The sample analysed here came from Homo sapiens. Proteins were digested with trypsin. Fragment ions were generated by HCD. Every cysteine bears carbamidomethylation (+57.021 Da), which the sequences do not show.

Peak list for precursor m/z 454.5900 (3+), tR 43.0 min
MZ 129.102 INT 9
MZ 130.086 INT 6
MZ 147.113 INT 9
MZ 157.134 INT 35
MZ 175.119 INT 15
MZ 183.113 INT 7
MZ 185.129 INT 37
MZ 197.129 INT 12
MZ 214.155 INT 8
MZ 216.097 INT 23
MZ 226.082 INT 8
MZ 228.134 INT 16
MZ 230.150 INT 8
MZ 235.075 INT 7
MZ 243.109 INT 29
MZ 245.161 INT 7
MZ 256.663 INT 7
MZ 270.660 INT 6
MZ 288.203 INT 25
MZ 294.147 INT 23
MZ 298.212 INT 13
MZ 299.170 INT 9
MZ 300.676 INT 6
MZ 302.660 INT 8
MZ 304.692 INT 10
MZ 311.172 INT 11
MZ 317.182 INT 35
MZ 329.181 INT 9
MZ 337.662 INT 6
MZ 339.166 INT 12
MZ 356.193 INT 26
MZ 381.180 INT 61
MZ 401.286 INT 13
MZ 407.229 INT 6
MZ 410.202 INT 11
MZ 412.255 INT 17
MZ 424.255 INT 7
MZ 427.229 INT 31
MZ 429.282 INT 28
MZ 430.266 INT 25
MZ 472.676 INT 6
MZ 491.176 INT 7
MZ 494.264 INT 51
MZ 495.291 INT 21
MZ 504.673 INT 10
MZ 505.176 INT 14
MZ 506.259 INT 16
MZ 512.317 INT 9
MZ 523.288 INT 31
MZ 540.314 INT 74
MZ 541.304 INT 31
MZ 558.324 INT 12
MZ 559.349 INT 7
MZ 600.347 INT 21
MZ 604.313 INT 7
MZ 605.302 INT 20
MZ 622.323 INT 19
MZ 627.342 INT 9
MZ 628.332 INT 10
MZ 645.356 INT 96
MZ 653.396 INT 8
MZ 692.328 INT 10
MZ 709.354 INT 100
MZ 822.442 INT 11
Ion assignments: 709.354 = y(6)+, 645.356 = y(6)-CH4SO+, 540.314 = b(5)+, 381.180 = y(3)+, 494.264 = y(4)+, 185.129 = b(2)+, 317.182 = y(3)-CH4SO+, 157.134 = a(2)+, 523.288 = b(5)-NH3+, 427.229 = int(ALNQ), 243.109 = int(NQ), 356.193 = int(LNQ), 430.266 = y(4)-CH4SO+, 216.097 = int(SQ), 294.147 = y(2)+, 622.323 = y(5)+, 412.255 = b(4)+, 228.134 = int(LN), 298.212 = b(3)+, 558.324 = y(5)-CH4SO+, 311.172 = int(QIS-H2O), 822.442 = y(7)+, 692.328 = y(6)-NH3+, 147.113 = y(1)+, 512.317 = a(5)+, 329.181 = int(QIS), 299.170 = int(ALN), 129.102 = y(1)-H2O+, 653.396 = b(6)+, 230.150 = y(2)-CH4SO+, 302.660 = y(5)-H2O++, 235.075 = int(SM[+15.9949]), 604.313 = y(5)-H2O+, 130.086 = y(1)-NH3+
Top candidate: LALNQISQISM[+15.9949]K (confidence 90%)
Modified residues: oxidation on M11; Share of listed intensity explained: 70%; Backbone bonds with an ion: 10 of 11; Protein's organism: Homo sapiens; Residues the ladder does not order: L1-A2